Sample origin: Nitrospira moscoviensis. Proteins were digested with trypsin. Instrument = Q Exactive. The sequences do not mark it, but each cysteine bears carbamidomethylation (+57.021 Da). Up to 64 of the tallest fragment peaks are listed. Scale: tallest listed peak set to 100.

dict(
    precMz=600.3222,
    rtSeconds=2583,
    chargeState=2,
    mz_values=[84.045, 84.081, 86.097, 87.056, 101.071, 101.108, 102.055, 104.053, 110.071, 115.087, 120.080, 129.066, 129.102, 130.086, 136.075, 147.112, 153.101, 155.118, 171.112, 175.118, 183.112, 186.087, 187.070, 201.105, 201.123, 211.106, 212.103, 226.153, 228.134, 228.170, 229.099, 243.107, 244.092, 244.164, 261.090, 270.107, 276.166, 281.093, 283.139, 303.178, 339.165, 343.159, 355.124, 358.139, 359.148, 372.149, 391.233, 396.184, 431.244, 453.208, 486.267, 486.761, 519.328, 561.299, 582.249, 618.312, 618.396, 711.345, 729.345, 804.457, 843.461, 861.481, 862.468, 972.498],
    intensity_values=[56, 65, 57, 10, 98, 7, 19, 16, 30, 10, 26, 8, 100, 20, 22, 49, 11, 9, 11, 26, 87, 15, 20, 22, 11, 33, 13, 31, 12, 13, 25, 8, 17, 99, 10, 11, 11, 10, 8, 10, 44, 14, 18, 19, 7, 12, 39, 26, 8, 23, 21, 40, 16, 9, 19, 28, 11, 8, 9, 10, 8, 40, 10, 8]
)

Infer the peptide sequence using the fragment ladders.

The 2+ precursor at m/z 600.3222 corresponds to a neutral mass of 1198.630 Da.

From a start of water plus a proton (19.018), the y ions read from the C-terminal end:
y1 147.112: +128.094 = K
y2 244.164: +97.052 = P
y3 391.233: +147.069 = F
y4 519.328: +128.095 = K
y5 618.396: +99.068 = V
y? 804.457: +186.061 = maybe W, or A + D, or E + G; order not shown
y? 861.481: +57.024 = G
How far from the last y ion to MH+? 338.16 = an open gap

The b ladder begins at 1.007 (a proton) and is read from the N-terminus:
b? 211.106: +210.099 = an open gap
b? 339.165: +128.059 = Q
b? 396.184: +57.019 = G
b? 453.208: +57.024 = G
b? 582.249: +129.041 = E

Putting the steps together: <210.099>QGGEVKFPK. This is not a full sequence.

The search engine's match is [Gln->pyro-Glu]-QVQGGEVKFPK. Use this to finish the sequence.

210.099: [Gln->pyro-Glu]-QV, 210.100 by calculation
The peptide's calculated mass is 1198.635 Da.

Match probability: 0.99
Annotated peaks: 84.045 (a(1)), 84.081 (immonium K-NH3), 101.071 (immonium Q), 101.108 (immonium K), 102.055 (immonium E), 120.080 (immonium F), 129.102 (y(1)-H2O), 130.086 (y(1)-NH3), 147.112 (y(1)), 183.112 (a(2)), 186.087 (internal QG), 187.070 (internal GE), 211.106 (b(2)), 226.153 (y(2)-H2O), 228.134 (internal VQ), 228.170 (internal VK), 243.107 (internal QGG), 244.092 (internal GGE), 244.164 (y(2)), 339.165 (b(3)), 343.159 (internal GGEV), 372.149 (internal QGGE), 391.233 (y(3)), 396.184 (b(4)), 431.244 (y(8)^2+), 453.208 (b(5)), 486.267 (y(9)-H2O^2+), 486.761 (y(9)-NH3^2+), 519.328 (y(4)), 582.249 (b(6)), 618.396 (y(5)), 804.457 (y(7)), 843.461 (y(8)-H2O), 861.481 (y(8))